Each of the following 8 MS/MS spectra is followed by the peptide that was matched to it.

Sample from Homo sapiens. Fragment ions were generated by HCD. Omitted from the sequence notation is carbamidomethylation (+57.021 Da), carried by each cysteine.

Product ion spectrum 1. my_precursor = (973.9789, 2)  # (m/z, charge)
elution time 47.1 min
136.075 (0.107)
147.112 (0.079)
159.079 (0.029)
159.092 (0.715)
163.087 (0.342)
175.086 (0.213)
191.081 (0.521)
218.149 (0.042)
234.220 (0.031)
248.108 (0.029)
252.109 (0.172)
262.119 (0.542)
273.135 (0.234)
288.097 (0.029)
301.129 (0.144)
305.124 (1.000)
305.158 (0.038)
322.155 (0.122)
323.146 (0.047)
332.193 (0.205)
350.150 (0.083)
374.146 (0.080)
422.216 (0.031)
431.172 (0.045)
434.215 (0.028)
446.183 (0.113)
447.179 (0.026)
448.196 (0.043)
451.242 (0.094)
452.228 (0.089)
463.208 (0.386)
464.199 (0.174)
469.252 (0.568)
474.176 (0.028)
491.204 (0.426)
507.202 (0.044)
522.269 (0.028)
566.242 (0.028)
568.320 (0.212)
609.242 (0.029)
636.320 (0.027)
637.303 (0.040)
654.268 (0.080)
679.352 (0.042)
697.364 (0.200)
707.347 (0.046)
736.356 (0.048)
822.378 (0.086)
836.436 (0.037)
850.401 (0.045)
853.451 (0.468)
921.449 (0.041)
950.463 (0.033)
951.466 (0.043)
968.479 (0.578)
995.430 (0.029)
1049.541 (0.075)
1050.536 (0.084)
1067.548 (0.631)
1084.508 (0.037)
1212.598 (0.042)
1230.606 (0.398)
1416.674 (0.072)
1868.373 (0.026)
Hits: {"(ac)-VQFNWYVDGVEVHNAK": "probable, 90%"}
Formula: C90H127N23O26; Share of listed intensity explained: 58%
Annotated peaks:
* 136.075 = Y immonium
* 147.112 = y1
* 159.092 = W immonium
* 218.149 = y2
* 252.109 = int HN
* 262.119 = int FN
* 273.135 = int NW-CO
* 301.129 = int NW
* 322.155 = int WY-CO
* 323.146 = int HNA
* 332.193 = y3
* 350.150 = int WY
* 422.216 = int VHNA
* 448.196 = int FNW
* 451.242 = y4-H2O
* 452.228 = y4-NH3
* 469.252 = y4
* 568.320 = y5
* 679.352 = y6-H2O
* 697.364 = y6
* 853.451 = y8
* 950.463 = y9-H2O
* 968.479 = y9
* 1049.541 = y10-H2O
* 1050.536 = y10-H2O iso1
* 1067.548 = y10
* 1212.598 = y11-H2O
* 1230.606 = y11

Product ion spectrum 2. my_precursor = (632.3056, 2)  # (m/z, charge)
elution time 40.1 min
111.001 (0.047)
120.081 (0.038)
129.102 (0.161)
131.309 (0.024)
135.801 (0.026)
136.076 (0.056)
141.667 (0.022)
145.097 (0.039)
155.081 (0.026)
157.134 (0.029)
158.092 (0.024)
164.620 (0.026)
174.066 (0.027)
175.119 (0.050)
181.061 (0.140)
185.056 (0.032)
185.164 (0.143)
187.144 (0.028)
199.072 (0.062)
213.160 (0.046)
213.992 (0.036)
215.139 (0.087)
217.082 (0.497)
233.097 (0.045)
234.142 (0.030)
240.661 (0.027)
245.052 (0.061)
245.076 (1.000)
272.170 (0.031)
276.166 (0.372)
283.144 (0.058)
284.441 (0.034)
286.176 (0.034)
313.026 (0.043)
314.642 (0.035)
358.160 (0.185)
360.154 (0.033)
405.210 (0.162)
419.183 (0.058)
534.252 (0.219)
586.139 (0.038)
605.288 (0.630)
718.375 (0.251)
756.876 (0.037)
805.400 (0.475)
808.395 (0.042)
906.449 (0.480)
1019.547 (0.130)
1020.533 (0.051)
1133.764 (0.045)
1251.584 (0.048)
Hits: {"DELTSLAEETR": "confident, 99%"}
Formula: C51H86N14O23; Share of listed intensity explained: 73%; Protein's organism: Homo sapiens
Annotated peaks:
* 158.092 = y1-NH3
* 175.119 = y1
* 187.144 = int LT-CO
* 215.139 = int LT
* 217.082 = a2
* 245.076 = b2
* 276.166 = y2
* 358.160 = b3
* 405.210 = y3
* 534.252 = y4
* 605.288 = y5
* 718.375 = y6
* 805.400 = y7
* 906.449 = y8
* 1019.547 = y9

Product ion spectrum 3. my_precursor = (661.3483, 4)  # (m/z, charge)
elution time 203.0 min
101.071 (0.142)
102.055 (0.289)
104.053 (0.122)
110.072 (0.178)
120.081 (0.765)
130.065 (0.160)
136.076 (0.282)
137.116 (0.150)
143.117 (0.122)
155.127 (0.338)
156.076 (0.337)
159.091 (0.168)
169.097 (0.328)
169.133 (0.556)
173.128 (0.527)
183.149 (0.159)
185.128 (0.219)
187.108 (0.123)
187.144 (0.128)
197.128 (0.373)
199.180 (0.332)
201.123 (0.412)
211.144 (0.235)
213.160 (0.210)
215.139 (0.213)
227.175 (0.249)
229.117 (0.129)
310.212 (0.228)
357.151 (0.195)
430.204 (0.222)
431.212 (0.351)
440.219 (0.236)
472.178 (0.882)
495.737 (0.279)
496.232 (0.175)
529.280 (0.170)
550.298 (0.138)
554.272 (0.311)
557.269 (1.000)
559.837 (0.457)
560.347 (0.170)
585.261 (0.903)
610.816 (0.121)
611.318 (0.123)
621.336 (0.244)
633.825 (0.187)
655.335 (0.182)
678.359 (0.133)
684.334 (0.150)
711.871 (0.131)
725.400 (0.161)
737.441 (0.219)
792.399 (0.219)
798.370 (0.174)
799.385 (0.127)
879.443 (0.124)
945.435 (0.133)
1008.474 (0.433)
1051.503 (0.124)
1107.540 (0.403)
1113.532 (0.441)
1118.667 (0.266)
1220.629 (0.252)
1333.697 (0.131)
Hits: {"HIADLAGNSEVILPVPAFNVIN(deam)GGSH": "confident, 99%"}
Formula: C118H184N32O37; Share of listed intensity explained: 74%; Protein's organism: Homo sapiens
Annotated peaks:
* 102.055 = E immonium
* 110.072 = H immonium
* 120.081 = F immonium
* 156.076 = y1
* 169.097 = int PA
* 169.133 = int PV-CO
* 183.149 = int LP-CO
* 185.128 = int IA
* 197.128 = int PV
* 199.180 = int IL-CO
* 201.123 = int DL-CO
* 211.144 = int LP
* 213.160 = int VI
* 227.175 = int IL
* 229.117 = int DL
* 310.212 = int LPV
* 357.151 = y4
* 430.204 = int PAFN
* 431.212 = b9-H2O 2+
* 440.219 = b9 2+
* 472.178 = y5
* 495.737 = b10-H2O 2+
* 496.232 = b10-NH3 2+
* 550.298 = b5
* 554.272 = b11 2+
* 557.269 = y11 2+
* 585.261 = y6
* 610.816 = b12 2+
* 611.318 = b12 2+ iso1
* 621.336 = b6
* 655.335 = y13 2+
* 678.359 = b7
* 684.334 = y7
* 711.871 = y14 2+
* 792.399 = b8
* 798.370 = y8
* 945.435 = y9
* 1008.474 = b10
* 1107.540 = b11
* 1113.532 = y11
* 1220.629 = b12
* 1333.697 = b13

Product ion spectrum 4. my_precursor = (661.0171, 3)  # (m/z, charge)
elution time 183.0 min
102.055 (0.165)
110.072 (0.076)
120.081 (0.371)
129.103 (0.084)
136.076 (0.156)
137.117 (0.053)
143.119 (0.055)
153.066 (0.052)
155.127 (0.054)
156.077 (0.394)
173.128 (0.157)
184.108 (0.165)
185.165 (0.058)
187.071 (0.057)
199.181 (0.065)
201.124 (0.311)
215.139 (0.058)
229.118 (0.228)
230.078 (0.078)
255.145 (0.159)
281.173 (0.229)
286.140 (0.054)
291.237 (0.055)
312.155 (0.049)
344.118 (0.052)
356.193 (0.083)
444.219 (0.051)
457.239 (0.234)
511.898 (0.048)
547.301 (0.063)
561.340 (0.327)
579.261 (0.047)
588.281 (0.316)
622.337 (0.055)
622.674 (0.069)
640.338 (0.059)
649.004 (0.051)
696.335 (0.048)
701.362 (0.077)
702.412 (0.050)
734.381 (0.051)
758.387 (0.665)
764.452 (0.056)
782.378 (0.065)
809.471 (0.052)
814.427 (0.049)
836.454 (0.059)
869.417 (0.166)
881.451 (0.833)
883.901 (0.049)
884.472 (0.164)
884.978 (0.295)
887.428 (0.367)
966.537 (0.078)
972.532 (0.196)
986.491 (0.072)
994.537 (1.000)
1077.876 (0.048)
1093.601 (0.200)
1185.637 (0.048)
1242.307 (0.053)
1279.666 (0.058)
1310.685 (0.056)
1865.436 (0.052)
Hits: {"(carb)-VIHERFGIVEGLMTTVH": "confident, 99%"}
Formula: C88H141N25O25S; Share of listed intensity explained: 34%; Protein's organism: Homo sapiens
Annotated peaks:
* 102.055 = E immonium
* 110.072 = H immonium
* 120.081 = F immonium
* 156.077 = y1
* 255.145 = y2
* 286.140 = int VEG
* 356.193 = y3
* 444.219 = y8 2+
* 457.239 = y4
* 588.281 = y5
* 701.362 = y6
* 758.387 = y7
* 869.417 = y8-H2O
* 887.428 = y8
* 986.491 = y9

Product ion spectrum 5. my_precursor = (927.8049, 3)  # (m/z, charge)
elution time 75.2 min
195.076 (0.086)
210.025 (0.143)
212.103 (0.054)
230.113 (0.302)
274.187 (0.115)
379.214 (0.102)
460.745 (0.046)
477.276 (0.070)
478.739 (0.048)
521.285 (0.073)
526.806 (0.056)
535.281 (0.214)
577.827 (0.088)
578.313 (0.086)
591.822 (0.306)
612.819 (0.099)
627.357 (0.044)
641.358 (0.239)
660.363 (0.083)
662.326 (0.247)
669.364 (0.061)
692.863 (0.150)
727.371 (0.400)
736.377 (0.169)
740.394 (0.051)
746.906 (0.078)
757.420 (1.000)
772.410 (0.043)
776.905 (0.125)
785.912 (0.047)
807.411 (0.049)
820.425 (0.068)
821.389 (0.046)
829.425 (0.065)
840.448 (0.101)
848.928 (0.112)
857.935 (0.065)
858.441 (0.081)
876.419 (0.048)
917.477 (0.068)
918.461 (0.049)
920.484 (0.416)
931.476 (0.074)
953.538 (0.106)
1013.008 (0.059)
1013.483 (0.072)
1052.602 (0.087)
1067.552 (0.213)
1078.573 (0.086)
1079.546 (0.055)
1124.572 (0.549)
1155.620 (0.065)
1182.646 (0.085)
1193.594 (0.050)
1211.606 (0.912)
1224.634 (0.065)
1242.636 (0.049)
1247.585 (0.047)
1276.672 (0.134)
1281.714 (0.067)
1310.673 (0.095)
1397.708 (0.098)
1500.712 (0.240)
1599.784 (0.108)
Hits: {"(carb)-QPLQHHNLLVCSVSGFYPGSIEVR selected as M+1": "probable, 85%", "something unlisted": "unlikely, 15%"}
Formula: C123H190N36O36S; Share of listed intensity explained: 41%
Annotated peaks:
* 274.187 = y2
* 379.214 = y7 2+
* 460.745 = y8 2+
* 660.363 = y6
* 740.394 = y7-NH3
* 757.420 = y7
* 920.484 = y8
* 1067.552 = y9
* 1124.572 = y10
* 1193.594 = y11-H2O
* 1211.606 = y11
* 1310.673 = y12
* 1397.708 = y13

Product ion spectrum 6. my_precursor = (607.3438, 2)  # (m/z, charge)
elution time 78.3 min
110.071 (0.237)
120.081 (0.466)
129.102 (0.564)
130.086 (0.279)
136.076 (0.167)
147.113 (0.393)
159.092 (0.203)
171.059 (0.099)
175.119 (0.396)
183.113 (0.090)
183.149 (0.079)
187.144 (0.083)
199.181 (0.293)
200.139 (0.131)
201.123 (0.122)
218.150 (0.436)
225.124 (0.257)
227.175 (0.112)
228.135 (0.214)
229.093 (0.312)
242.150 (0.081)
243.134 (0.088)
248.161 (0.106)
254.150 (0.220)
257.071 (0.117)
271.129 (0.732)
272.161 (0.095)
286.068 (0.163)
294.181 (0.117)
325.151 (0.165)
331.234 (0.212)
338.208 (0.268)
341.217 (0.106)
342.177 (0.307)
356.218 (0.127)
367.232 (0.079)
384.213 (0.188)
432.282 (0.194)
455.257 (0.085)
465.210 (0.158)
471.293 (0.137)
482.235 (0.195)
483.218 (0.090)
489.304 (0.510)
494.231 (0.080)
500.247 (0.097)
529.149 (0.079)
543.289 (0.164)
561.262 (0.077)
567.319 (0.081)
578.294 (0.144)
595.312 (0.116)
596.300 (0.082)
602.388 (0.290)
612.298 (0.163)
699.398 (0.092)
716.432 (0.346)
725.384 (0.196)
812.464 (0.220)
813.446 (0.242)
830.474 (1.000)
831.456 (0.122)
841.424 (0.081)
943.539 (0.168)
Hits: {"(ac)-DLINNLGTIAK": "confident, 99%"}
Formula: C53H92N14O18; Share of listed intensity explained: 63%
Annotated peaks:
* 129.102 = y1-H2O
* 130.086 = y1-NH3
* 147.113 = y1
* 199.181 = int LI-CO
* 200.139 = y2-H2O
* 201.123 = y2-NH3
* 218.150 = y2
* 227.175 = int LI
* 228.135 = int IN
* 229.093 = int NN
* 243.134 = a2
* 254.150 = int LGT-H2O
* 271.129 = b2
* 272.161 = int LGT
* 331.234 = y3
* 341.217 = int LIN
* 342.177 = int INN
* 356.218 = a3
* 384.213 = b3
* 432.282 = y4
* 471.293 = y5-H2O
* 489.304 = y5
* 602.388 = y6
* 612.298 = b5
* 699.398 = y7-NH3
* 716.432 = y7
* 725.384 = b6
* 812.464 = y8-H2O
* 813.446 = y8-NH3
* 830.474 = y8

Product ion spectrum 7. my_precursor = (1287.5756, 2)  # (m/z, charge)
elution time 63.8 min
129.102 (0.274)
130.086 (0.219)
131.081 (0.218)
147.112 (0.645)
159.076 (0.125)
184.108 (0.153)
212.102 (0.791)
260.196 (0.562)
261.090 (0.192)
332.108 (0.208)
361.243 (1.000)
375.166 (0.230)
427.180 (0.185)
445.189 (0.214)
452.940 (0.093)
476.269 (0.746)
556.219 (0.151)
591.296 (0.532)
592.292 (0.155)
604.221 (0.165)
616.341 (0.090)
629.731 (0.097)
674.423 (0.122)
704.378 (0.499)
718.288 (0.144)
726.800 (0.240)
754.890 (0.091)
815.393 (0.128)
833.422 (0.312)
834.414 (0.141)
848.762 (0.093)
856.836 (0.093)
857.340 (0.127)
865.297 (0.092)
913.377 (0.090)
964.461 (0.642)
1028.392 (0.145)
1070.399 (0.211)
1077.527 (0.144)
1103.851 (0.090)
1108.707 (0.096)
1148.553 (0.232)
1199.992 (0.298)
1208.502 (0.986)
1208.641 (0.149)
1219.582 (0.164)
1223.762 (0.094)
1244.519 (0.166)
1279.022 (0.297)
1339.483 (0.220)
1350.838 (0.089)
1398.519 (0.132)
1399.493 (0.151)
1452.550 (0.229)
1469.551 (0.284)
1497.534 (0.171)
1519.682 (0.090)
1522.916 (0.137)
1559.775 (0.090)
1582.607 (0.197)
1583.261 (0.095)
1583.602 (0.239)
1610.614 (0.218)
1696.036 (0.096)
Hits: {"(ac)-PNYCYRCGNQAAIMELDDTLK": "probable, 90%"}
Formula: C108H168N30O37S3; Share of listed intensity explained: 38%
Annotated peaks:
* 129.102 = y1-H2O
* 130.086 = y1-NH3
* 147.112 = y1
* 260.196 = y2
* 332.108 = int DDT
* 361.243 = y3
* 445.189 = int LDDT
* 476.269 = y4
* 591.296 = y5
* 704.378 = y6
* 833.422 = y7
* 964.461 = y8

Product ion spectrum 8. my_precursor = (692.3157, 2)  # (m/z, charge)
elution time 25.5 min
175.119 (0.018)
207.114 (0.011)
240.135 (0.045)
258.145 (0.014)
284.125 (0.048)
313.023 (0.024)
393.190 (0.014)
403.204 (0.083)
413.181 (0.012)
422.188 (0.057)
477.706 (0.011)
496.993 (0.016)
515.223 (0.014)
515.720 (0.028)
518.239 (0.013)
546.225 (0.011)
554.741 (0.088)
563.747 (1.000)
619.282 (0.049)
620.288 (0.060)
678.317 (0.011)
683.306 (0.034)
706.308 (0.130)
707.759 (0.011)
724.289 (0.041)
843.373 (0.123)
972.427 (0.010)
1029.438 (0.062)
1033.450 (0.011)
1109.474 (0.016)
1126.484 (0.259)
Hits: {"GSIPGEHSTDNNR": "confident, 99%"}
Formula: C54H86N20O23; Share of listed intensity explained: 93%; Protein's organism: Homo sapiens
Annotated peaks:
* 175.119 = y1
* 240.135 = b3-H2O
* 258.145 = b3
* 284.125 = int PGE
* 403.204 = y3
* 413.181 = y7-H2O 2+
* 422.188 = y7 2+
* 477.706 = y8-H2O 2+
* 515.223 = y9 2+
* 518.239 = y4
* 554.741 = y10-H2O 2+
* 563.747 = y10 2+
* 619.282 = y5
* 620.288 = y11 2+
* 678.317 = b7
* 683.306 = precursor-H2O 2+
* 706.308 = y6
* 843.373 = y7
* 972.427 = y8
* 1029.438 = y9
* 1109.474 = y10-NH3
* 1126.484 = y10